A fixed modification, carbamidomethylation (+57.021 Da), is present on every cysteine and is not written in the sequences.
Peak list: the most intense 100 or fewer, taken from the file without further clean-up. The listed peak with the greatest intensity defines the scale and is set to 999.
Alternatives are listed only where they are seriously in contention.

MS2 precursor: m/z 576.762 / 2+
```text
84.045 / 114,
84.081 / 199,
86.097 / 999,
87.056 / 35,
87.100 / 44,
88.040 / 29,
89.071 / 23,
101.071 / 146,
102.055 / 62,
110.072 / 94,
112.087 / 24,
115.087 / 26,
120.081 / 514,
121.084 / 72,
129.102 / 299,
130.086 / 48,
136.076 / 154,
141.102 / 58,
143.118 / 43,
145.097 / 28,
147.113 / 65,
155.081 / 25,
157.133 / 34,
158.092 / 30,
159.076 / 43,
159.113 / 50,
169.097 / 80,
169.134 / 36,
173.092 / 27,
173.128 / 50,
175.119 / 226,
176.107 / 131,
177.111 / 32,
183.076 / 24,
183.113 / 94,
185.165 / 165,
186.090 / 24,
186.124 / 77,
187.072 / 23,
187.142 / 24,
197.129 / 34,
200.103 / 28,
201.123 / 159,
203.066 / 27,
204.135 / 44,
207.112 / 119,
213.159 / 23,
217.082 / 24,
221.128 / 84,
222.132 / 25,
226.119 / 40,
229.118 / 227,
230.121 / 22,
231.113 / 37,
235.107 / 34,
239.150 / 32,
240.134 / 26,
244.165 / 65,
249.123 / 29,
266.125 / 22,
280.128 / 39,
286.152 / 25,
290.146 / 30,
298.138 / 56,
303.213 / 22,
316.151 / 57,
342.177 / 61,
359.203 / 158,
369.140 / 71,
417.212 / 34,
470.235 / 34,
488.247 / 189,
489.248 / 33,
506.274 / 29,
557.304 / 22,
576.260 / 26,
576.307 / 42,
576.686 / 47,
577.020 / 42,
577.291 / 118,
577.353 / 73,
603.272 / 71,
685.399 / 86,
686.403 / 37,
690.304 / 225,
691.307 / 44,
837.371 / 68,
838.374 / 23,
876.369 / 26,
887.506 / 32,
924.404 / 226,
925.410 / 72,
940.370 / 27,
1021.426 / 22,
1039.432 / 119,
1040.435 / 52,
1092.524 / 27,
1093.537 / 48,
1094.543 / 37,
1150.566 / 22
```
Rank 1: IDSFSDEPSR
Confidence: 99%
Formula: C48H73N13O20
Calculated mass: 1151.5095 Da
Bond coverage: 8 of 9
Protein match: Nucleolar protein 56 (PTTT1_LOCUS44612, A0A8J9X636)
Taxon: Phaeodactylum tricornutum
Observed mass: 1151.509 Da
Order taken from the database: P8-S9
Ions assigned: 175.119 -> y1, 359.203 -> y3, 488.247 -> y4, 603.272 -> y5, 690.304 -> y6, 837.371 -> y7, 924.404 -> y8, 1039.432 -> y9, 229.118 -> b2, 316.151 -> b3, 158.092 -> y1-17, 342.177 -> y3-17, 470.235 -> y4-18, 1021.426 -> y9-18, 298.138 -> b3-18, 201.123 -> a2, 203.066 -> int DS, 207.112 -> int SF-28, 235.107 -> int SF, 84.045 -> Imm-E-18, 86.097 -> Imm-L/I, 88.040 -> Imm-D, 102.055 -> Imm-E, 112.087 -> Imm-R-17, 120.081 -> Imm-F, 87.100 -> Imm-L/I iso1, 121.084 -> Imm-F iso1, 230.121 -> b2 iso1, 489.248 -> y4 iso1, 691.307 -> y6 iso1, 838.374 -> y7 iso1, 925.410 -> y8 iso1, 1040.435 -> y9 iso1

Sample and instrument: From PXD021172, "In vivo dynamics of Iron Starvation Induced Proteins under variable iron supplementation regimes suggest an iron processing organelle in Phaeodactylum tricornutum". Material from Phaeodactylum tricornutum was analysed. Protein cleavage by trypsin. MS used: Q Exactive Plus.